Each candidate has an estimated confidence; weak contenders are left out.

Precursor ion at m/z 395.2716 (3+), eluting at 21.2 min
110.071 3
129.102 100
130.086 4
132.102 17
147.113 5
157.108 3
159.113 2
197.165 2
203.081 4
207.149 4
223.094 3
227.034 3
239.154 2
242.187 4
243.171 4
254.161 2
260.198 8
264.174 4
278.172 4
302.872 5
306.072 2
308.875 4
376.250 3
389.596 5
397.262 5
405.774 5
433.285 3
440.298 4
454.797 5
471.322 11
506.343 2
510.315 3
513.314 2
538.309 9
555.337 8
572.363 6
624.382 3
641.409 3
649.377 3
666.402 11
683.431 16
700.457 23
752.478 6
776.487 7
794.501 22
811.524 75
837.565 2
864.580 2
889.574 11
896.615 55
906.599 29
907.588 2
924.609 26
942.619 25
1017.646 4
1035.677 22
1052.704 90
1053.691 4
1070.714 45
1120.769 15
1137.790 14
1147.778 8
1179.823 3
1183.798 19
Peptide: RRLEKKLKI (prob. 0.99)
Modified residues: none
Monoisotopic mass: 1182.7925 Da
Precursor error: +0.4 ppm
Intensity explained: 54%
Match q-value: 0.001
Neutral mass: 1182.793 Da
Residues the ladder does not order: L3-E4
Annotation:
* 132.102 = y1
* 157.108 = b2++
* 242.187 = y2-H2O
* 243.171 = y2-NH3
* 260.198 = y2
* 278.172 = b4++
* 389.596 = parent-NH3+++
* 397.262 = b6-H2O++
* 538.309 = b4-NH3
* 555.337 = b4
* 666.402 = b5-NH3
* 683.431 = b5
* 794.501 = b6-NH3
* 811.524 = b6
* 896.615 = a7
* 906.599 = b7-H2O
* 907.588 = b7-NH3
* 924.609 = b7
* 1035.677 = b8-NH3
* 1052.704 = b8
* 1183.798 = parent

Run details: The sample was taken from Homo sapiens. No enzymatic digestion preceded the measurement of these peptides. What were the spectra measured on? orbitrap.